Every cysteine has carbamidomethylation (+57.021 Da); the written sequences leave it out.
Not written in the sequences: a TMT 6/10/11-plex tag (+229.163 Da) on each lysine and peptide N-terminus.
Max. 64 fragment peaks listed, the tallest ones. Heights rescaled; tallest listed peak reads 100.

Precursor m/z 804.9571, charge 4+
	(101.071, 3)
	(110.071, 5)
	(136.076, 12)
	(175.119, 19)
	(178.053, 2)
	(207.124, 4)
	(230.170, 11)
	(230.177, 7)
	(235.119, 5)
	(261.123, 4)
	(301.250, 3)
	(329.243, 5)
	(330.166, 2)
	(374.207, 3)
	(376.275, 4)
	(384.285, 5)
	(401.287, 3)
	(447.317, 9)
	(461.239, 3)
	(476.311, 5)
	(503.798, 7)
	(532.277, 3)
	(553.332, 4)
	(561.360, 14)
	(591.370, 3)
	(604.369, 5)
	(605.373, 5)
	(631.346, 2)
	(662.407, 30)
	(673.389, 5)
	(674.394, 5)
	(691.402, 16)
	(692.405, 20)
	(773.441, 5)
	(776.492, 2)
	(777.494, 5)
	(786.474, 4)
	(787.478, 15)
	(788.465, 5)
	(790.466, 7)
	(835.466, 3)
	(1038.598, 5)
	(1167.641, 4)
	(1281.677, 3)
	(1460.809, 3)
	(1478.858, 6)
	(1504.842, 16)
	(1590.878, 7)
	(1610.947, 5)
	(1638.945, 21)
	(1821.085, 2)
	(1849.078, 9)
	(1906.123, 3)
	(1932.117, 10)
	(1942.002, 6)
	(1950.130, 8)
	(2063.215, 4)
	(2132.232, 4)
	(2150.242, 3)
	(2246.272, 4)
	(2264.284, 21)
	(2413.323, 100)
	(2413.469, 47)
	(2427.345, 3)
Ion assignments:
y2	447.317
y3	561.360
y4	662.407
y5	790.466
y17	2413.323
b1	329.243
b2	476.311
b3	604.369
b4	691.402
b7	1038.598
b8	1167.641
b9	1281.677
b10	1638.945
b12	1849.078
b13	1950.130
b14	2063.215
b15	2150.242
b16	2264.284
b17	2427.345
y5-NH3	773.441
b4-H2O	673.389
b5-H2O	786.474
b13-H2O	1932.117
b15-H2O	2132.232
b16-H2O	2246.272
a10	1610.947
a12	1821.085
int PH-CO	207.124
int PH	235.119
int PHENK	835.466
immonium Q	101.071
immonium H	110.071
immonium Y	136.076
whole tag	230.170
Proposed peptide: VFQSLPHENKPLTLSNYQTNKA (near certain)
Modifications: only the fixed ones; Elemental formula: C137[13C]12H237N34[15N]3O41; Calculated mass: 3215.7911 Da; Precursor error: +2.5 ppm; Measured neutral mass: 3215.799 Da; Peptide ends: one end was not made by the enzyme

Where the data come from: Material from Homo sapiens was analysed. Sample conditions: material: esophageal biopsy; multiplexed: Barrett's esophagus, paired adjacent normal and non-Barrett's control biopsies. Proteolysis was carried out with trypsin. Data acquired on Q Exactive HF-X. The software merged each recognised isotope cluster into one peak at charge 1.